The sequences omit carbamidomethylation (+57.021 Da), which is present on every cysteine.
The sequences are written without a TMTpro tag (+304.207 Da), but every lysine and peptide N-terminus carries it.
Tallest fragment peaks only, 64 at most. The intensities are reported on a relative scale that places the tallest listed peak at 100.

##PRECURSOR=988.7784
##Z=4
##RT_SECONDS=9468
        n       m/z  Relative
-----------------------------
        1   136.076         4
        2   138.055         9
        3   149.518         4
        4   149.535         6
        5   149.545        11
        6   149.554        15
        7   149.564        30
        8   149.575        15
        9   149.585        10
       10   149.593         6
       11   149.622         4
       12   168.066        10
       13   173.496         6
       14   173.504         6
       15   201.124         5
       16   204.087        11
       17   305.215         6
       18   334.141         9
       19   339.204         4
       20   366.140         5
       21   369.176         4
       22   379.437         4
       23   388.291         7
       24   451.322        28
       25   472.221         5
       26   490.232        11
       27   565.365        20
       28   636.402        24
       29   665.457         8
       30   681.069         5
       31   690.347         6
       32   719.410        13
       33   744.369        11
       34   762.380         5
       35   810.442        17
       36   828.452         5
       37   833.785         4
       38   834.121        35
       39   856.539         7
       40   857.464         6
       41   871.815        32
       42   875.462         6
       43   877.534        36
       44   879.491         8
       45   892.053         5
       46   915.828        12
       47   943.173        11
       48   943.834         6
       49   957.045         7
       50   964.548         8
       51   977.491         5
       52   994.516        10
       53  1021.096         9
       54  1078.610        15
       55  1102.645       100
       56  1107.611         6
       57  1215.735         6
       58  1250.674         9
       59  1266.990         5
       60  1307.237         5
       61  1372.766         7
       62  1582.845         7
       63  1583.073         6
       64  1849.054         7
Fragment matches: 451.322 (y1+), 565.365 (y2+), 636.402 (y3+), 879.491 (y5+), 994.516 (y6+), 1107.611 (y7+), 856.539 (b7++), 892.053 (b8++), 1021.096 (b10++), 681.069 (b10+++), 1078.610 (b11++), 719.410 (b11+++), 810.442 (b14+++), 1250.674 (b15++), 834.121 (b15+++), 871.815 (b16+++), 977.491 (y6-NH3+), 305.215 (whole tag)
Peptide: KVEEANKAEEN[Deamidated]GSEALMTLDDQANK
Est. probability: 98%
Close rivals: -
Formula: C143[13C]28H283N35[15N]8O59S | Error: -1.1 ppm | Source protein: Disabled homolog 2 (Dab2, P98078) | Position in protein: 181-205 | Precursor neutral mass: 3951.084 Da

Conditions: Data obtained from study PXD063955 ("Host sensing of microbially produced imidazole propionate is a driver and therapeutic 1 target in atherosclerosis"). Sample species: Mus musculus. Protease: trypsin. Acquired on Orbitrap Fusion with HCD.